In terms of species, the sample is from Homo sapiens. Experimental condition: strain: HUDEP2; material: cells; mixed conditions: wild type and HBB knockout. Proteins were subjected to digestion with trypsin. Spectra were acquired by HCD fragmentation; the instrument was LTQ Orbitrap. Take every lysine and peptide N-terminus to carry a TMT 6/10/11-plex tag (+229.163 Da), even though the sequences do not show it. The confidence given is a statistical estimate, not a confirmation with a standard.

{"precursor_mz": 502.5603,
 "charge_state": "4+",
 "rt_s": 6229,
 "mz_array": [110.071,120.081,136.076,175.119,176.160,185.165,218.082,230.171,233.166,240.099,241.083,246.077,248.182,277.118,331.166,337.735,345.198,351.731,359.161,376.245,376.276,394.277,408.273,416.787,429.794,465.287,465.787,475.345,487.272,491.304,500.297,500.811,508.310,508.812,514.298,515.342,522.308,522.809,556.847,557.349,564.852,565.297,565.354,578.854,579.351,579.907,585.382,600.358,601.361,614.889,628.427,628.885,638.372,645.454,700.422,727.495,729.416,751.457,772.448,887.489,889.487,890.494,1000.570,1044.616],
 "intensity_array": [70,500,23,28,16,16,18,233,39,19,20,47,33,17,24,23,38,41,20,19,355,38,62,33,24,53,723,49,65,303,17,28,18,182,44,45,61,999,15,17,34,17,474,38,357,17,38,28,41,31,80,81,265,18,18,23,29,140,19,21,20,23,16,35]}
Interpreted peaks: 376.276: y1 +K, 491.304: y2 +D, 638.372: y3 +F, 751.457: y4 +L, 345.198: b1 +D, 351.731: b2^2+ +K, 408.273: b3^2+ +L, 465.787: b4^2+ +N(deam), 1044.616: b5 +N, 522.809: b5^2+, 579.351: b6^2+ +L, 628.885: b7^2+ +V, 514.298: b5-17^2+, 700.422: internal-KLN(deam)N, 120.081: F immonium, 230.171: cleaved tag
Candidates: {"DKLN(deam)NLVLFDK": 0.85, "DKLNN(deam)LVLFDK": 0.15}
Positional isomers that this scan does not fully resolve.
Formula: C84[13C]12H158N17[15N]3O25 | Calculated monoisotopic mass: 2006.2021 Da | Precursor mass error: +5.0 ppm | Intensity explained: 67% | Bond coverage: 10 of 10 | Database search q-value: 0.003 | Source protein: Small ribosomal subunit protein eS25 (RPS25, P62851) | Protein positions: 42-52 | Protein's organism: Homo sapiens | Precursor neutral mass: 2006.212 Da